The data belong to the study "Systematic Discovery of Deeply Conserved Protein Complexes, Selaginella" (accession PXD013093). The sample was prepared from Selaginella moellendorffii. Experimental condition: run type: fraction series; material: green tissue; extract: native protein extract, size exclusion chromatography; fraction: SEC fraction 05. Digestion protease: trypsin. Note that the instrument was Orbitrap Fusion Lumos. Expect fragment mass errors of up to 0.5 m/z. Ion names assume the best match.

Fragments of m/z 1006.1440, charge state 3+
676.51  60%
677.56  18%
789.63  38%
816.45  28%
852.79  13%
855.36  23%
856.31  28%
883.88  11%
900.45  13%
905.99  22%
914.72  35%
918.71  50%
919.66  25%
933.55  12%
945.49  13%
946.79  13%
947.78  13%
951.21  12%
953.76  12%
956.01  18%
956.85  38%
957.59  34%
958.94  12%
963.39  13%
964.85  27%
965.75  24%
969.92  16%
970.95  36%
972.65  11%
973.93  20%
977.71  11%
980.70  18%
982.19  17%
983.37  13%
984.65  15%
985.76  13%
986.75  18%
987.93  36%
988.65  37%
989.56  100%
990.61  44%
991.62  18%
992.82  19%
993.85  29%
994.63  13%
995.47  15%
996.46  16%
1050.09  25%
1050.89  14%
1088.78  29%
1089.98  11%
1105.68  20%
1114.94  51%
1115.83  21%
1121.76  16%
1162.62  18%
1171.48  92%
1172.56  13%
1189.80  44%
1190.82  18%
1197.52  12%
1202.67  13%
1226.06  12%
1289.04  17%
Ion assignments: 676.51 [y(6)]; 677.56 [y(6) isotope]; 789.63 [y(7)]; 816.45 [b(7)]; 914.72 [b(15)^2+]; 918.71 [y(8)]; 919.66 [y(8) isotope]; 972.65 [y(17)^2+ or y(9)-17]; 989.56 [y(9)]; 990.61 [y(9) isotope]; 1050.09 [b(18)^2+]; 1088.78 [y(10)]; 1114.94 [b(19)^2+]; 1171.48 [b(20)^2+]; 1189.80 [y(11)]; 1190.82 [y(11) isotope]; 1202.67 [b(10)]; 1289.04 [y(12)]
Best hit: RNDDEDAKEELYSYVTVAELPAEGFR [0.90]
Molecular formula: C131H198N34O48
Monoisotopic mass: 3015.4098 Da
Precursor error: +0.1 ppm
Intensity explained: 45%
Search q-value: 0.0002
Protein match: 60S ribosomal protein L31 (SELMODRAFT_138327, D8SF05)
Residues: 85-110
Observed mass: 3015.410 Da
Order not fixed by the main ion series: R1-A7, K8-E10, L11-Y14, P21-R26